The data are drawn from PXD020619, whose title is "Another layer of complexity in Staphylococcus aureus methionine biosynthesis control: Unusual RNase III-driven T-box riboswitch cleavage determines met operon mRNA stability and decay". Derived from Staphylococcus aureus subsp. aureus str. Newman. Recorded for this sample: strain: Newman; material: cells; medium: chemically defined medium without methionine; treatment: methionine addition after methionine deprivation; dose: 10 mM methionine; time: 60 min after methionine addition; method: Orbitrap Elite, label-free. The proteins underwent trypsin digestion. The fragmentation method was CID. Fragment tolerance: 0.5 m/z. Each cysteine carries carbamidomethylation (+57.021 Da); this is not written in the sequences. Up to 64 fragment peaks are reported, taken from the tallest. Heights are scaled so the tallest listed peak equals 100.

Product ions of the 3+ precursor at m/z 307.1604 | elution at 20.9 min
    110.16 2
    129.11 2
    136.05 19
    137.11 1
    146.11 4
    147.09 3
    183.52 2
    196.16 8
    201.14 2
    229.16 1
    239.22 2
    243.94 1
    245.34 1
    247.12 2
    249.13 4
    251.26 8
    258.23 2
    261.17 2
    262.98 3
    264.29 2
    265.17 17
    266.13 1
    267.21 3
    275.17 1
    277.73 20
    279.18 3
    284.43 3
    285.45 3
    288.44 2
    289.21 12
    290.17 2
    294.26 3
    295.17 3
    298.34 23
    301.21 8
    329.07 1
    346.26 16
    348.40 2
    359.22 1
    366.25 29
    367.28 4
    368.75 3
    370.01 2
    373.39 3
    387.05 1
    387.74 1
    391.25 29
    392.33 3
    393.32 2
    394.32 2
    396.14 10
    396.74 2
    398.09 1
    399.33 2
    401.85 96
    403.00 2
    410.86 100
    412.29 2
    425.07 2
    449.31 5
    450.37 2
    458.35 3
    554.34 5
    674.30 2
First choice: VEHYPFK (0.99)
PTMs: none
Intensity explained: 71%
Protein: UvrABC system protein B (uvrB, P67424)
Location: 4-10
Protein's organism: Staphylococcus aureus
Residues the ladder does not order: F6-K7
Ion assignments:
    110.16 2 = n/a
    129.11 2 = n/a
    136.05 19 = immonium Y
    137.11 1 = n/a
    146.11 4 = n/a
    147.09 3 = n/a
    183.52 2 = n/a
    196.16 8 = y3++
    201.14 2 = a2
    229.16 1 = n/a
    239.22 2 = n/a
    243.94 1 = n/a
    245.34 1 = n/a
    247.12 2 = n/a
    249.13 4 = n/a
    251.26 8 = n/a
    258.23 2 = n/a
    261.17 2 = n/a
    262.98 3 = n/a
    264.29 2 = n/a
    265.17 17 = b4++
    266.13 1 = n/a
    267.21 3 = n/a
    275.17 1 = n/a
    277.73 20 = y4++
    279.18 3 = n/a
    284.43 3 = n/a
    285.45 3 = n/a
    288.44 2 = n/a
    289.21 12 = n/a
    290.17 2 = n/a
    294.26 3 = y2
    295.17 3 = n/a
    298.34 23 = n/a
    301.21 8 = p-H2O+++
    329.07 1 = n/a
    346.26 16 = y5++
    348.40 2 = n/a
    359.22 1 = n/a
    366.25 29 = b3
    367.28 4 = b3 isotope
    368.75 3 = n/a
    370.01 2 = n/a
    373.39 3 = n/a
    387.05 1 = n/a
    387.74 1 = n/a
    391.25 29 = y3
    392.33 3 = y3 isotope
    393.32 2 = n/a
    394.32 2 = n/a
    396.14 10 = n/a
    396.74 2 = n/a
    398.09 1 = n/a
    399.33 2 = n/a
    401.85 96 = y6-H2O++
    403.00 2 = n/a
    410.86 100 = y6++
    412.29 2 = n/a
    425.07 2 = n/a
    449.31 5 = n/a
    450.37 2 = n/a
    458.35 3 = n/a
    554.34 5 = y4
    674.30 2 = n/a